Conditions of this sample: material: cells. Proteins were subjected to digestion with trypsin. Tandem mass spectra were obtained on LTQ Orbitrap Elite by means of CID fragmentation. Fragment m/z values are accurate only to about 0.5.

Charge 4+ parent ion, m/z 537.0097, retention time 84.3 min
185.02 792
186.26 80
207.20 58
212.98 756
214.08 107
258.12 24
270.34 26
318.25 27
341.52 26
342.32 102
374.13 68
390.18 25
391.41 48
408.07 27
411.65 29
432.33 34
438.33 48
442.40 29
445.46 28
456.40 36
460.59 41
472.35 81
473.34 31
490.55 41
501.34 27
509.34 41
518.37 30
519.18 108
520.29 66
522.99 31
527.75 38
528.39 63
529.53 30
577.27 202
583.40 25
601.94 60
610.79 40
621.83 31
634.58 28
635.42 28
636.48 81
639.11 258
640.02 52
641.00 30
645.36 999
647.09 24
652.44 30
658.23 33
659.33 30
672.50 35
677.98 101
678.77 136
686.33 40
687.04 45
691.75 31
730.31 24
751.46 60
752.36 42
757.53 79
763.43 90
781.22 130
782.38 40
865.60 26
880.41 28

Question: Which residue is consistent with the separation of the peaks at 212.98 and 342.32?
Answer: A difference of 129.34 is observed; it matches glutamate (E), residue mass 129.04.

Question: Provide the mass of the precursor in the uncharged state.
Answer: Multiplying (m/z − 1.00728) by 4 gives a neutral mass of 2144.010 Da.

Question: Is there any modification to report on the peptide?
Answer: Yes, list carbamidomethylation on C10.

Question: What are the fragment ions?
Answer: a_2 (185.02), b_2 (212.98), b_3 (342.32), y_4 (432.33), y_6 (636.48), y_17(3+) (645.36), y_7 (751.46)

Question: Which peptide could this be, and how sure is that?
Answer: LVEGDHNIDC(cam)KIDGFGPMK (prob. 95%)

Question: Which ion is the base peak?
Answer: The peak at m/z 645.36 is the ion y_17(3+), which here means the last 17 residues (EGDHNIDCKIDGFGPMK), charge 3+.

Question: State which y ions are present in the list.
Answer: y4, y6, y7 and y17.

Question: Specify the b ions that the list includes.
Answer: b2 and b3.

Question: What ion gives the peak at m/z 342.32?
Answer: m/z 342.32, ion b_3, the first 3 residues (LVE), charge 1+.